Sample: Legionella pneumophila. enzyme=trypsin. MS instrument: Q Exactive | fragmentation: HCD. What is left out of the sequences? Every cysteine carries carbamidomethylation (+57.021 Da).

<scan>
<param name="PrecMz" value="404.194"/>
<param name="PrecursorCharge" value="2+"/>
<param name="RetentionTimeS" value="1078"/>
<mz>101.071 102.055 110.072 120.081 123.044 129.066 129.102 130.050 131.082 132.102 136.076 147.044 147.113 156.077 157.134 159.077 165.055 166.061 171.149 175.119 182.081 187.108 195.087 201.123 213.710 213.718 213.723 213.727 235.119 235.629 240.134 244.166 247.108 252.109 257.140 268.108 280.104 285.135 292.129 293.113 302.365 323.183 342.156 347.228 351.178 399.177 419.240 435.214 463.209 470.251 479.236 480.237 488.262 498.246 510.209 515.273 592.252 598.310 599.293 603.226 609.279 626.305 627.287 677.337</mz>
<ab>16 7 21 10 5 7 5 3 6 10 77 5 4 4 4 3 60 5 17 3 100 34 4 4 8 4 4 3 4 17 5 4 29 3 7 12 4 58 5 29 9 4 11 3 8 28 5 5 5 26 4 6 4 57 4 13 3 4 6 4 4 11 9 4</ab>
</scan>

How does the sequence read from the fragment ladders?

Precursor record: m/z 404.194 | charge 2+ | neutral mass 806.373 Da.

In the b series, reading runs from the N-terminus and begins at a proton (1.007):
b2 285.135: +284.128 = a gap that may be F + H (this step gives no order)
b3 342.156: +57.021 = G
b4 399.177: +57.021 = G
b5 498.246: +99.069 = V
b6 626.305: +128.059 = Q
The last b ion falls 163.07 short of MH+ minus water, which corresponds to Y

Sequence with mass gaps: <gap 284.128>GGVQY.

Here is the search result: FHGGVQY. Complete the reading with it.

- FH: calculated 284.127, observed 284.128
Calculated mass 806.371 Da; observed 806.373 Da.

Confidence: almost certain, 98%
What each peak is: 101.07 is imm Q, 110.07 is imm H, 120.08 is imm F, 136.08 is imm Y, 182.08 is y1, 195.09 is internal HG, 252.11 is internal HGG, 257.14 is a2, 285.14 is b2, 292.13 is y2-H2O, 293.11 is y2-NH3, 342.16 is b3, 351.18 is internal HGGV, 399.18 is b4, 470.25 is a5, 480.24 is b5-H2O, 498.25 is b5, 598.31 is a6, 609.28 is b6-NH3, 626.31 is b6